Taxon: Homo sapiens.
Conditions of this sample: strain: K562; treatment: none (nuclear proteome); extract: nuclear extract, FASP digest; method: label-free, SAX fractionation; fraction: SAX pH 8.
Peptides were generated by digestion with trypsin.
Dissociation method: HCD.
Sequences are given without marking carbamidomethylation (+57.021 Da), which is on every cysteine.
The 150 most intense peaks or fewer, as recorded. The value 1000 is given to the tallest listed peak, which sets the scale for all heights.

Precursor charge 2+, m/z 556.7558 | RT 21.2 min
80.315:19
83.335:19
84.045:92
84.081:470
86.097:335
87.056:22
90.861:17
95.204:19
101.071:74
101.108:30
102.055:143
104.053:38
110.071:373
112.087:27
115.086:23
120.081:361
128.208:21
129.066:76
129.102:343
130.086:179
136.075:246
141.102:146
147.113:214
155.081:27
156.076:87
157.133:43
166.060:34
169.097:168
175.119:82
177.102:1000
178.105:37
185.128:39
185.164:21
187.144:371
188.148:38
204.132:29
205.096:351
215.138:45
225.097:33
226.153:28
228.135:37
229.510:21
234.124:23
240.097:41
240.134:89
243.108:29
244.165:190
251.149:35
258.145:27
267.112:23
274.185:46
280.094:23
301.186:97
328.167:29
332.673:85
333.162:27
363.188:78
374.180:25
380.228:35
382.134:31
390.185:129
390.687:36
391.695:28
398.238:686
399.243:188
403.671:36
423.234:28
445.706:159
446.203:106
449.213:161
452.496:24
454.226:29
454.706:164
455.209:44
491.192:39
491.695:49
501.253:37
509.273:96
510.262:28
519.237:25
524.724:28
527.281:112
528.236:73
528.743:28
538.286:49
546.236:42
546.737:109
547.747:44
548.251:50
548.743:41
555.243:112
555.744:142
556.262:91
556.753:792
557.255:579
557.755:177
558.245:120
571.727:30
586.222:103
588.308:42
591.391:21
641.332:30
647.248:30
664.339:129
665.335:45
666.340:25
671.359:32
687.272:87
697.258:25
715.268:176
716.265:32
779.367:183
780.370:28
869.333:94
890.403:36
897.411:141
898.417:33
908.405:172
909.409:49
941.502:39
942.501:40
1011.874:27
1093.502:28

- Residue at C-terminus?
  Lysine, written K.

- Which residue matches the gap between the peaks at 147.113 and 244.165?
  A residue mass of 97.053, that of proline (P), matches the observed gap of 97.052.

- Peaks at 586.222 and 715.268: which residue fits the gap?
  The step is 129.046; glutamate (E) has residue mass 129.043 and matches it.

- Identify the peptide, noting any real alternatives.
  GFEDHEPGPK 99%

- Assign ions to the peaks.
  177.102 [a2+]; 556.753 [precursor++]; 398.238 [y4+]; 557.255 [precursor++ isotope]; 84.081 [Imm-K-NH3]; 110.071 [Imm-H]; 120.081 [Imm-F]; 205.096 [b2+]; 129.102 [y1-H2O+]; 147.113 [y1+]; 244.165 [y2+]; 399.243 [y4+ isotope]; 779.367 [y7+]; 130.086 [y1-NH3+]; 557.755 [precursor++ 2nd isotope]; 715.268 [b6+]; 908.405 [y8+]; 454.706 [y8++]; 445.706 [y8-H2O++]; 102.055 [Imm-E]; 664.339 [y6+]; 390.185 [y7++]; 527.281 [y5+]; 446.203 [y8-H2O++ isotope]; 586.222 [b5+]; 301.186 [y3+]; 509.273 [y5-H2O+]; 869.333 [b8+]; 84.045 [Imm-E-H2O]; 687.272 [a6+]; 332.673 [y6++]; 528.236 [y9++]; 909.409 [y8+ isotope]; 455.209 [y8++ isotope]; 178.105 [a2+ isotope]; 390.687 [y7++ isotope]; 890.403 [y8-H2O+]; 380.228 [y4-H2O+]; 716.265 [b6+ isotope]; 382.134 [int EDH]; 101.108 [Imm-K]; 226.153 [y2-H2O+]; 780.370 [y7+ isotope]; 155.081 [int PG]; 697.258 [b6-H2O+]; 519.237 [y9-H2O++]

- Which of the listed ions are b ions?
  b2, b5, b6 and b8.

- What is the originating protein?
  Zinc finger CCCH domain-containing protein 10 (ZC3H10, Q96K80), residues 199 to 208.

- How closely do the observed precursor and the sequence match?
  Calculated m/z: 556.7540; error: +3.2 ppm.

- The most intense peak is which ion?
  m/z 177.102: a2+, the first 2 residues (GF), charge 1+, minus CO.